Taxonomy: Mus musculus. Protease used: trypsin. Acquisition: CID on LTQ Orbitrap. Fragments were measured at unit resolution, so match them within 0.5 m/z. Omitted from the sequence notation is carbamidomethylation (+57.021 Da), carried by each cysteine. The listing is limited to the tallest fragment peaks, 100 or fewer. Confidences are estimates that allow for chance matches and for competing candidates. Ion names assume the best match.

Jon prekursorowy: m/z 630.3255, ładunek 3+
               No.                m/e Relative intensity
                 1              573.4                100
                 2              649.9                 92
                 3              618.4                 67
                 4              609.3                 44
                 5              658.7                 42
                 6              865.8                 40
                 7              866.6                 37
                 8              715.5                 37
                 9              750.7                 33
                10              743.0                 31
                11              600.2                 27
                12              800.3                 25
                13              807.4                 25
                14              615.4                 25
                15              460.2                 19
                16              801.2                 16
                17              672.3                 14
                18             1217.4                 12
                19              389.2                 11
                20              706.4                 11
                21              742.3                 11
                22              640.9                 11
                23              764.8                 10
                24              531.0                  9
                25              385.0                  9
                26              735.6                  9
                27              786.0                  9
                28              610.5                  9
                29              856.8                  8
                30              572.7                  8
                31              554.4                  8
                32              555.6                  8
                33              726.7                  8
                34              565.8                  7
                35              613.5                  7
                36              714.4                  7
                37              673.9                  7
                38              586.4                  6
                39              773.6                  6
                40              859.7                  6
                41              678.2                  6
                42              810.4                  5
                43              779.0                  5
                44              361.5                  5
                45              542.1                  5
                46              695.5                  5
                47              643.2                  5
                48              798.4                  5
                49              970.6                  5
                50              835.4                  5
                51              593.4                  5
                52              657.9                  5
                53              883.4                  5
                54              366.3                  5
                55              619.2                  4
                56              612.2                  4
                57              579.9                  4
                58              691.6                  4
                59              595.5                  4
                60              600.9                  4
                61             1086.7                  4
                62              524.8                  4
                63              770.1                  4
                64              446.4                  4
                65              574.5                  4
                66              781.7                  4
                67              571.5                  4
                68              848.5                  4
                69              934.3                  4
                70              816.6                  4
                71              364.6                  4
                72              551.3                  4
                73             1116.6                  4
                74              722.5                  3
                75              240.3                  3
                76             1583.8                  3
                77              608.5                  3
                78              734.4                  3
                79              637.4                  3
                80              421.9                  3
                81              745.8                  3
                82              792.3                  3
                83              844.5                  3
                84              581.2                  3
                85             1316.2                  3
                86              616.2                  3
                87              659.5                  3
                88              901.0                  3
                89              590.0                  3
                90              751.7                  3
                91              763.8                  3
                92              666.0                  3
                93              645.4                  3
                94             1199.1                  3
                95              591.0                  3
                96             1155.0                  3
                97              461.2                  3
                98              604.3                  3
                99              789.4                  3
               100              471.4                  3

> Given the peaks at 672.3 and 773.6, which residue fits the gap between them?
The step is 101.3; threonine (T) has residue mass 101.0 and matches it.

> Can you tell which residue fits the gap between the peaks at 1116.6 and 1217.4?
gap=100.8; residue=threonine (T); residue mass=101.0

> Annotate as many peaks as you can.
389.2 -> y3; 460.2 -> y4; 573.4 -> y5; 672.3 -> y6; 773.6 -> y7; 551.3 -> y10²⁺; 816.6 -> y16²⁺; 865.8 -> y17²⁺; 604.3 -> b7; 1116.6 -> b12; 1217.4 -> b13; 609.3 -> b13²⁺; 658.7 -> b14²⁺; 715.5 -> b15²⁺; 750.7 -> b16²⁺; 883.4 -> y8-H2O; 735.6 -> y14-H2O²⁺; 807.4 -> y16-H2O²⁺; 856.8 -> y17-H2O²⁺; 649.9 -> b14-H2O²⁺; 706.4 -> b15-H2O²⁺; 600.2 -> y11²⁺ or b13-H2O²⁺; 742.3 -> b16-H2O²⁺ or b16-NH3²⁺; 461.2 -> y4 iso1; 574.5 -> y5 iso1

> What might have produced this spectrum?
ASVGSDSSPAEQTVLATLR - 99%

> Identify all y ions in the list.
y3, y4, y5, y6, y7, y10, y16 and y17.

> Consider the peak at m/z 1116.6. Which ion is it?
The identity of the m/z 1116.6 peak is b12: the first 12 residues (ASVGSDSSPAEQ), charge 1+.

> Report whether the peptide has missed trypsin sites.
No missed cleavages.

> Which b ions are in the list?
b7, b12, b13, b14, b15 and b16.